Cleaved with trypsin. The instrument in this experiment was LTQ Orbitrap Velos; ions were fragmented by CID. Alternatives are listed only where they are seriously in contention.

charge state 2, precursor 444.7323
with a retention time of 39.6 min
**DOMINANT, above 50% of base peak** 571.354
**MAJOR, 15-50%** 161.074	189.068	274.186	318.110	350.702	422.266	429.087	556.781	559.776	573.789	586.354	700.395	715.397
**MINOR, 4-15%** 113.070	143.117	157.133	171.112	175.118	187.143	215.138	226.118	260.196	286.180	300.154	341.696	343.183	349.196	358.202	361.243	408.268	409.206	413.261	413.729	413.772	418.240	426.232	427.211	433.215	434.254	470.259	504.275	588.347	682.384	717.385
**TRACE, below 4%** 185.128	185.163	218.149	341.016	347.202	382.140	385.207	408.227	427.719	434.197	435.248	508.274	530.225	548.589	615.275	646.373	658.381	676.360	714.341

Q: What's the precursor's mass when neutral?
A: The calculation (m/z − 1.00728) × 2 returns 887.450 Da.

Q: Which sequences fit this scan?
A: GMEPTVVR (85%) or something else (15%)

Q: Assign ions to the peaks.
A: y1 (175.118), y2 (274.186), y5 (571.354), y5^2 (286.180), y6 (700.395), y6^2 (350.702), b2 (189.068), b3 (318.110), b6 (615.275), b7 (714.341), y6-H2O (682.384), y6-H2O^2 (341.696), a2 (161.074)

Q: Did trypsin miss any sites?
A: Missed sites: 0.

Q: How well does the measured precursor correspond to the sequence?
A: Expected m/z 444.7340; deviation -3.9 ppm.

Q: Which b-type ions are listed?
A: b2, b3, b6 and b7.

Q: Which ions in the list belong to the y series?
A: y1, y2, y5 and y6.